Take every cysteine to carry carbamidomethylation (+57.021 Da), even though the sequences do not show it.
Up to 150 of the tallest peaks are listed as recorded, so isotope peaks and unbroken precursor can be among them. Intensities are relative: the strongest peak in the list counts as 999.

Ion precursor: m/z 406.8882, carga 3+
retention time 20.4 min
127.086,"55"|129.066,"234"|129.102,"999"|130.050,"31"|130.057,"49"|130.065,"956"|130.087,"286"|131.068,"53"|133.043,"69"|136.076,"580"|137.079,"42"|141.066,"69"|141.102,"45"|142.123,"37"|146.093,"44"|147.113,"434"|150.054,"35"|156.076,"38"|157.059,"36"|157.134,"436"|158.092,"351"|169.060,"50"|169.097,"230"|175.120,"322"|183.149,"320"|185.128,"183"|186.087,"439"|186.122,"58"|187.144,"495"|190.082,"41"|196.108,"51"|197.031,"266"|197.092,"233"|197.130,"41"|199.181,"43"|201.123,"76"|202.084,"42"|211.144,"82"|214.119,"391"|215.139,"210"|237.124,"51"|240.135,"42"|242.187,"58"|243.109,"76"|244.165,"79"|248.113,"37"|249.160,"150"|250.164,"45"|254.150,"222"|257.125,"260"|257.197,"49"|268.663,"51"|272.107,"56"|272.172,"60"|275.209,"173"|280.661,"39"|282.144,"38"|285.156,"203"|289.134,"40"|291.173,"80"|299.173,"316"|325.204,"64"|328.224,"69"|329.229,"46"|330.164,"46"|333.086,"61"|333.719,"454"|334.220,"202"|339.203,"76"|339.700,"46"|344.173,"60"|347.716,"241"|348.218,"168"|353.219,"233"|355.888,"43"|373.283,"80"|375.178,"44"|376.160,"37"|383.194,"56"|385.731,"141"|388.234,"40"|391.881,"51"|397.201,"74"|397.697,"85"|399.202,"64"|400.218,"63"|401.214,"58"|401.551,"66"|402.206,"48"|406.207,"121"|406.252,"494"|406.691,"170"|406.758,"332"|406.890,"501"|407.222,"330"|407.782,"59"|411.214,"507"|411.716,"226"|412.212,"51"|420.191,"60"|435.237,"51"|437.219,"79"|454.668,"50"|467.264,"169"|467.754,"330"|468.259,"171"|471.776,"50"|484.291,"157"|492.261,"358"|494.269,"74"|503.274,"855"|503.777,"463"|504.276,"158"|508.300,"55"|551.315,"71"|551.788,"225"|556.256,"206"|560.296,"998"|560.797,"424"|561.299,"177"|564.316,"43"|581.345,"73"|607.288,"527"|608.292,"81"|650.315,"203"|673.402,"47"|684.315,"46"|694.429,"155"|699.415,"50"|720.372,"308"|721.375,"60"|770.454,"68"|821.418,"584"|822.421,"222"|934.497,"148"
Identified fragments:
- y(1)-H2O, 129.102
- y(1)-NH3, 130.087
- C(cam) immonium, 133.043
- y(1), 147.113
- a(2), 186.122
- b(2)-H2O, 196.108
- b(2)-NH3, 197.092
- b(2), 214.119
- y(2)-H2O, 257.197
- y(2), 275.209
- b(3), 285.156
- NAI internal, 299.173
- ITL internal, 328.224
- TLD internal, 330.164
- DGC internal, 333.086
- NAIT internal, 400.218
- parent-NH3+++, 401.214
- parent-NH3+++ iso1, 401.551
- y(7)-H2O++, 402.206
- parent+++, 406.890
- parent+++ iso1, 407.222
- y(7)++, 411.214
- y(7)++ iso1, 411.716
- y(3), 435.237
- y(8)++, 467.754
- y(8)++ iso1, 468.259
- y(4), 492.261
- y(9)-H2O++, 494.269
- y(9)++, 503.274
- y(9)++ iso1, 503.777
- y(9)++ iso2, 504.276
- y(10)-NH3++, 551.788
- y(10)++, 560.296
- y(10)++ iso1, 560.797
- y(10)++ iso2, 561.299
- y(5), 607.288
- y(5) iso1, 608.292
- y(6), 720.372
- y(6) iso1, 721.375
- y(7), 821.418
- y(7) iso1, 822.421
- y(8), 934.497
Rank 1: VNAITLDGCKK (99%)
Modified residues: only the fixed ones | Formula: C51H91N15O17S | Monoisotopic mass: 1217.6438 Da | Mass error: -0.8 ppm | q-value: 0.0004 | Protein match: Adenylyl cyclase-associated protein (cap, P54654) | Position in protein: 355-365 | Taxon: Dictyostelium discoideum | Measured neutral mass: 1217.643 Da | Order taken from the database: none

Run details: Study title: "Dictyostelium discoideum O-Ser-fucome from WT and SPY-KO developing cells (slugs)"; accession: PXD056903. The sample was sourced from Dictyostelium discoideum. O-fucosylated proteins of Dictyostelium discoideum slugs were captured by immunoprecipitation with anti-O-Ser-fucose antibodies. Wild-type AX3 was compared with a spy knockout lacking the O-fucosyltransferase, using three biological replicates with three technical replicates each. The sample: strain: AX3; genotype: wild type; treatment: immunoprecipitation with anti-O-Ser-fucose antibody; extract: anti-FOS immunoprecipitate. The digesting enzyme was trypsin. Fragmentation: HCD; instrument: Q Exactive Plus.